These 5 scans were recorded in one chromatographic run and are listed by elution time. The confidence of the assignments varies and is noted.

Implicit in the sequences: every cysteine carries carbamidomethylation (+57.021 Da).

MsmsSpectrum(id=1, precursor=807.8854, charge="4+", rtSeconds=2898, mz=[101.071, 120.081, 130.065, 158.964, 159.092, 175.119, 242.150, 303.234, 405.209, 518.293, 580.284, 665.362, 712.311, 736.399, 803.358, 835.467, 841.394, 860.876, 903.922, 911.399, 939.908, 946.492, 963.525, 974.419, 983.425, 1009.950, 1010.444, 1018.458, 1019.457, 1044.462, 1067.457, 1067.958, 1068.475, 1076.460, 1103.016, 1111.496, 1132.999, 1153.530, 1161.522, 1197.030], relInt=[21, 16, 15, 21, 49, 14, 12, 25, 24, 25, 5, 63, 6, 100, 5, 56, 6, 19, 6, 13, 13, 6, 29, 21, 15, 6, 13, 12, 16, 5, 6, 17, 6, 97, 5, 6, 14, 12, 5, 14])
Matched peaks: 175.119: y1 | 405.209: y3 | 518.293: y4 | 665.362: y5 | 736.399: y6 | 835.467: y7 | 963.525: y8 | 803.358: b13^2 | 860.876: b14^2 | 911.399: b15^2 | 939.908: b16^2 | 983.425: b17^2 | 1076.460: b19^2 | 1132.999: b20^2 | 1197.030: b21^2 | 946.492: y8-NH3 | 974.419: b17-H2O^2 | 1067.457: b19-H2O^2 | 242.150: LQ internal | 101.071: immonium Q | 1067.958: b19-H2O^2 M+1
Peptide call: KQELM(+15.99)TEYQAHETDTGSADLQVAFLTER selected as M+1 (prob. 0.90)
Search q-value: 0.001

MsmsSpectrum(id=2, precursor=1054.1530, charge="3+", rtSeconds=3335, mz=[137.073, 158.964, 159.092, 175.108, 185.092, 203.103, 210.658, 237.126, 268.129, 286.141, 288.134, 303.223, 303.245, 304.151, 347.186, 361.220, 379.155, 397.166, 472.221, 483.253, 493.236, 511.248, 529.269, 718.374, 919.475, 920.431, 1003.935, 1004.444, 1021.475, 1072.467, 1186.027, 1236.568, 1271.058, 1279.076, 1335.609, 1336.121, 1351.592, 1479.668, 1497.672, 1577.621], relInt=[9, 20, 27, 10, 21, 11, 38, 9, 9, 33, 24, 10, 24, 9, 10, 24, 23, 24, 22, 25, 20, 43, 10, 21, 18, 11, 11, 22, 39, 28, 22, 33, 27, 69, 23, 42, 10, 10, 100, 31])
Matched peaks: 361.220: y3 | 718.374: y6 | 920.431: y8 | 1021.475: y9 | 511.248: y9^2 | 1236.568: y11 | 1351.592: y12 | 1003.935: y18^2 | 1072.467: y19^2 | 1186.027: y21^2 | 1279.076: y22^2 | 1335.609: y23^2 | 203.103: b2 | 304.151: b3 | 1004.444: y9-NH3 | 185.092: b2-H2O | 286.141: b3-H2O | 472.221: b4-H2O | 175.108: a2 | 288.134: TW internal | 159.092: immonium W | 1336.121: y23^2 M+1
Peptide call: TTTWIWNLHANAHDFDSQTSDLEDVSR selected as M+1 (prob. 0.99)
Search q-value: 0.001

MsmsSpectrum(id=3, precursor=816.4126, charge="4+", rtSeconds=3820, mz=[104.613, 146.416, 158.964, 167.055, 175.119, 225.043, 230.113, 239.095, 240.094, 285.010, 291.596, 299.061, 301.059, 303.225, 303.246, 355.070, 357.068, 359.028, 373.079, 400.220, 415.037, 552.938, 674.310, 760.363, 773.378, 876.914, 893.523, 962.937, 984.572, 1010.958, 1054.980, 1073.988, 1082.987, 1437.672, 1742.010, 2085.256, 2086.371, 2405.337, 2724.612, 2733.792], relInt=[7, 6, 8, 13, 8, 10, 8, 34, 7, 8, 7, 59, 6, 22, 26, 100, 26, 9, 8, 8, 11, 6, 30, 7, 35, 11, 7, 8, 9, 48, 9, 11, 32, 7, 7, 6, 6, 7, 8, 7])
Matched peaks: 175.119: y1 | 773.378: y6 | 1010.958: y18^2 | 674.310: y18^3 | 1082.987: y20^2 | 400.220: b4 | 984.572: b10 | 1073.988: y20-H2O^2
Peptide call: GLTQVLSLATLGSPGDAQDLADDLHPEDEKR selected as M+1 (prob. 0.60)

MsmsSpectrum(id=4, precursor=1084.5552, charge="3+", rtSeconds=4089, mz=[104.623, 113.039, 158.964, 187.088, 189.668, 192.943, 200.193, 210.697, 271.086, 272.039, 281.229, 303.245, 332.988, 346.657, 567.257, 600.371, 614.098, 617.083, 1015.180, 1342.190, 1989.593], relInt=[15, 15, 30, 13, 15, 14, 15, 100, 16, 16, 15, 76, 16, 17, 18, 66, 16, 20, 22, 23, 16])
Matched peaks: 600.371: y5 | 1342.190: y25^2 | 567.257: b5
Peptide call: SNDHIYAQVIDDVAQHTLAAASTLDPDLKK selected as M+2 (prob. 0.60)

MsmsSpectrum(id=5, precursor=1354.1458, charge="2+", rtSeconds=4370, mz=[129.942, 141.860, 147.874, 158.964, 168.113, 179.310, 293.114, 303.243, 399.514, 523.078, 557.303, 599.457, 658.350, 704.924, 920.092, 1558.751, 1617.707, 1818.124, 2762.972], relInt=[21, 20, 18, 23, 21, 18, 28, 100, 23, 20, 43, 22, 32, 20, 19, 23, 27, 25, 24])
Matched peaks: 557.303: y5 | 658.350: y6 | 293.114: b2
Peptide call: EYLLGQFASWNYFQSVDTPANQK selected as M+1 (prob. 0.60)

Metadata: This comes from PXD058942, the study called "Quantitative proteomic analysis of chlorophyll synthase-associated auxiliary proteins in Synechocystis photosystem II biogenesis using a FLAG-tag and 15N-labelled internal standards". Sample species: Synechocystis sp. PCC 6803. The study examines how chlorophyll synthase (ChlG) associates with Ycf39 and the high-light-inducible proteins HliC and HliD during photosystem II biogenesis in Synechocystis. FLAG-tagged ChlG complexes were pulled down from thylakoid membranes and quantified by mass spectrometry against 15N-labelled artificial protein standards. The deposited runs are two replicate pulldowns from the HliC knock-out strain after a shift to high light. Sample conditions: strain: FLAG-ChlG/ΔchlG/ΔhliC; genotype: FLAG-tagged ChlG, chlG deletion, hliC knockout; material: thylakoid membranes; treatment: high light (300 µmol photons m-2 s-1); time: 2 h high light; medium: BG11; extract: anti-FLAG pulldown of FLAG-ChlG complexes. Proteolytic enzyme: trypsin. Note that the instrument was Q Exactive HF.